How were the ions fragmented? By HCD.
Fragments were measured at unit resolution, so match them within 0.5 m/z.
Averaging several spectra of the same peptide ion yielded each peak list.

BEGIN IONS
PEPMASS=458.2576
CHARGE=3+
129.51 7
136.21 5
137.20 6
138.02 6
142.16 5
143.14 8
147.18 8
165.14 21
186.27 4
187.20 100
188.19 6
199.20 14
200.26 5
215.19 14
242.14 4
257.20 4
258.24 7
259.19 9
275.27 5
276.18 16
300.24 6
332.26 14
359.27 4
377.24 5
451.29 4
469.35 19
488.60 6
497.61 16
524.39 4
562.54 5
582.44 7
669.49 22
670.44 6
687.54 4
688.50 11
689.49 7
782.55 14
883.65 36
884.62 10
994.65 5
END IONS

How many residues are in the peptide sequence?
12 residues in total.

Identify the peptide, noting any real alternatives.
TLFQTLSIHGQK
Certainty: near certain

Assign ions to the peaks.
ion	m/z
y1	147.18
a2	187.20
b2	215.19
y2-H2O	257.20
y2-NH3	258.24
y2	275.27
y3	332.26
y4-H2O	451.29
y4	469.35
y9-H2O^2	497.61
y5	582.44
y6	669.49
y6 isotope	670.44
b6-NH3	687.54
y7	782.55
y8	883.65
y8 isotope	884.62
y9-NH3	994.65

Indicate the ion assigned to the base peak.
At m/z 187.20: a2, corresponding to the first 2 residues (TL), charge 1+, minus CO.

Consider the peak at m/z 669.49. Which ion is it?
mz=669.49; ion=y6; description=the last 6 residues (SIHGQK), charge 1+